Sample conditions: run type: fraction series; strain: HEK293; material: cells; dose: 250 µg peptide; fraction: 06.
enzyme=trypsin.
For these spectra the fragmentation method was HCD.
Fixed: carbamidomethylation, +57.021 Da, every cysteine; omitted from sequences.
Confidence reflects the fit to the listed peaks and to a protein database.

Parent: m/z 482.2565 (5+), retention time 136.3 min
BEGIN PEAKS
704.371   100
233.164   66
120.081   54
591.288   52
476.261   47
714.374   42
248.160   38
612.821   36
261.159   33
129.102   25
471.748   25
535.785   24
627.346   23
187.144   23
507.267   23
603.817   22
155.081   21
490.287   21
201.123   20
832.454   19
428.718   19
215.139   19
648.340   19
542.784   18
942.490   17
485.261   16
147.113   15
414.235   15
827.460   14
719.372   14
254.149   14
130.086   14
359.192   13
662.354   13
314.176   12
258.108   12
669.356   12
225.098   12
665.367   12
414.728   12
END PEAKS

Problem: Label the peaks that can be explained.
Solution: 129.10: y1-H2O; 130.09: y1-NH3; 147.11: y1; 155.08: internal PG; 187.14: internal TL-CO; 201.12: internal LS; 215.14: internal TL; 225.10: internal SH; 248.16: y2; 254.15: internal PGV; 258.11: internal AAD; 314.18: y5++; 359.19: y3-H2O; 414.24: y7++; 471.75: y8++; 485.26: b8++; 490.29: y4; 507.27: y9++; 535.79: b9++; 542.78: y10++; 603.82: b11-H2O++; 612.82: b11++; 627.35: y5; 662.35: b12++; 669.36: y13++; 714.37: y6; 827.46: y7; 832.45: b7; 942.49: y8

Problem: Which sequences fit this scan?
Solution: [Acetyl]-LTLYDIAHTPGVAADLSHIETK, firm, 98%

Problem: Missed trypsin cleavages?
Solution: No site was missed.

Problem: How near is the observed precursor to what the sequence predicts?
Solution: +1.3 ppm, based on a calculated m/z of 482.2559.

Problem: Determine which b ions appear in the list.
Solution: b7, b8, b9, b11 and b12.